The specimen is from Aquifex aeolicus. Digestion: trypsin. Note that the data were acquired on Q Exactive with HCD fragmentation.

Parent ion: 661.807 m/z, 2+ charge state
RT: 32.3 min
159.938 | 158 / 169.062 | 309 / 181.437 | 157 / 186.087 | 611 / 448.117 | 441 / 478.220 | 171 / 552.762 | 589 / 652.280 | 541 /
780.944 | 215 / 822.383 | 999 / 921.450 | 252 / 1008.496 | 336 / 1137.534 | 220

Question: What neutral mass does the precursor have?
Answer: Using (m/z − 1.00728) × 2, the mass is 1321.599 Da.

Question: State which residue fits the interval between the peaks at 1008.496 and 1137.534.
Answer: The gap is 129.038, which matches glutamate (E), residue mass 129.043.

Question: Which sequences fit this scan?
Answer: GQESVGISSSDEK (99%)

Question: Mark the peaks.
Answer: b2-NH3 169.062 | b2 186.087 | y4 478.220 | y6 652.280 | y8 822.383 | y9 921.450 | y10 1008.496 | y11 1137.534